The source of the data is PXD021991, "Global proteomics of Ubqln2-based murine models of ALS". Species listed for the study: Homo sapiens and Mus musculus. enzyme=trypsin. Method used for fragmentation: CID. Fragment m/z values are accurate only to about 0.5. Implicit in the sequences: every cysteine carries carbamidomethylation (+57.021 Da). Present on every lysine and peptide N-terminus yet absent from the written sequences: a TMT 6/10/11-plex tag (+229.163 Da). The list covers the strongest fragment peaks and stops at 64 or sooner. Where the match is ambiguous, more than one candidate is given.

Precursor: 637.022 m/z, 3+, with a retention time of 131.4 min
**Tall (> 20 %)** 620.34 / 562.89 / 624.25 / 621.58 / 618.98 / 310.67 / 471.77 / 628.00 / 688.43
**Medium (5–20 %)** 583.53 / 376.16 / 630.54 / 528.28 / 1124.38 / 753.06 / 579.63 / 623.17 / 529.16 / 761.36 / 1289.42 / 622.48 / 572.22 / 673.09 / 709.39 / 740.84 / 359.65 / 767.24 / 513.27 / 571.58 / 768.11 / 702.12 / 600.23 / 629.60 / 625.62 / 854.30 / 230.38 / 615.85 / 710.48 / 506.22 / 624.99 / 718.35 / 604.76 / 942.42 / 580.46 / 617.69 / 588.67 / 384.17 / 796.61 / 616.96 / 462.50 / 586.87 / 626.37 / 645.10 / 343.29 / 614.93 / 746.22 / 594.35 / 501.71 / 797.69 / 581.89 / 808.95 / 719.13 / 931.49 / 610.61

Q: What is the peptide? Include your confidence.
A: LPASGATDISFPM[Oxidation]K (near certain)

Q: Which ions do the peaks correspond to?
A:
  620.34 y3+
  562.89 b10-H2O++
  618.98 y9-H2O++
  310.67 y3++
  471.77 b8++
  628.00 y9++
  376.16 y1+
  528.28 b9++
  1289.42 b11+
  572.22 b10++
  767.24 y4+ or b13++
  854.30 y5+
  506.22 y2-NH3+
  942.42 b8+
  384.17 y4++
  343.29 b1+